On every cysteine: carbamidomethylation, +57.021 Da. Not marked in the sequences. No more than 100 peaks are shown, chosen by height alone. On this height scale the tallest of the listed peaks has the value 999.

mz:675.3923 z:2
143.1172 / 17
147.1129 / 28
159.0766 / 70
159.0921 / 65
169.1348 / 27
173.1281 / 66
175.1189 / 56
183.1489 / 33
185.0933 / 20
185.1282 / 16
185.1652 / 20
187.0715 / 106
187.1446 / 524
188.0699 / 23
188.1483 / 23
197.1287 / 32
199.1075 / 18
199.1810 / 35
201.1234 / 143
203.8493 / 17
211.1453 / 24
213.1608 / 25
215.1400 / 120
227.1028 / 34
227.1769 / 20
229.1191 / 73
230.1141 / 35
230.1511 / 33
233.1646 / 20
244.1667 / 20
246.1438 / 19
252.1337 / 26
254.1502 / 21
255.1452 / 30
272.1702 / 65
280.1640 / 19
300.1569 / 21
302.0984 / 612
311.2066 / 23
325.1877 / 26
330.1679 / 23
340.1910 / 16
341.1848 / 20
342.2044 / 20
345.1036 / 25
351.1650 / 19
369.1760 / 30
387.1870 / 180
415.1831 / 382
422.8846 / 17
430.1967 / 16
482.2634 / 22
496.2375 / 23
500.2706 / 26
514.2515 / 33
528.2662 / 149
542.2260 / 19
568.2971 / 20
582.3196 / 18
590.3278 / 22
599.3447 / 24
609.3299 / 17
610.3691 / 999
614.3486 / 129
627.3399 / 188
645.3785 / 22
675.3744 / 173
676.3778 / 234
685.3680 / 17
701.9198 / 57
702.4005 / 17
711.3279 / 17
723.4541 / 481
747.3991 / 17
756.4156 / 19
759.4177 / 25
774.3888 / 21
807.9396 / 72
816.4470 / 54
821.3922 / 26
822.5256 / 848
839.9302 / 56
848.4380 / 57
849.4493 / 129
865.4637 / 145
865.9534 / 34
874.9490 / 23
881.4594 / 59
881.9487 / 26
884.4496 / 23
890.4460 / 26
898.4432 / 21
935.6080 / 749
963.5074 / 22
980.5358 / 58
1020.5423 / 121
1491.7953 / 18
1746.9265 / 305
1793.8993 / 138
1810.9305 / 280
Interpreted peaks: y_1 (175.1189); y_2 (272.1702); y_6 (610.3691); y_7 (723.4541); y_8 (822.5256); y_9 (935.6080); b_2 (187.0715); b_3 (302.0984); b_4 (415.1831); b_5 (528.2662); b_6 (627.3399); y_2-NH3 (255.1452); b_6-H2O (609.3299); a_2 (159.0766); a_4 (387.1870); a_5 (500.2706); a_6 (599.3447); int(IP-CO) (183.1489); int(IV-CO) (185.1652); int(II-CO) (199.1810); int(DI-CO) (201.1234); int(IP) (211.1453); int(IV) (213.1608); int(II) (227.1769); int(DI) (229.1191); int(ADI) (300.1569); int(DII) (342.2044)
Peptide: DADIIVIPAGIPR - very high
Mods: none; Molecular formula: C61H104N16O18; Error: -1.0 ppm; Protein's organism: Sordaria macrospora; Residues the ladder does not order: D1-A2, P8-I11

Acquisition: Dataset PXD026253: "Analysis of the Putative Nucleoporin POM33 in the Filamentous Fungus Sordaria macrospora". Sample organism: Sordaria macrospora. Mycelium grown 3 d in liquid BMM; anti-TagRFP-T immunoprecipitation on Protein G Dynabeads; SDS-PAGE, lanes cut into 4 pieces, tryptic in-gel digestion, C18 StageTips; nanoLC C18 94 min gradient, Q Exactive HF, top10 HCD DDA; MaxQuant LFQ. Sample conditions: material: mycelium; medium: biomalt maize medium (BMM), liquid; time: 3 days growth; extract: anti-TagRFP-T pulldown, in-gel tryptic digest. Protein cleavage by trypsin. Instrument | Q Exactive HF. Fragments with a clear isotope pattern were recalculated as singly charged ions.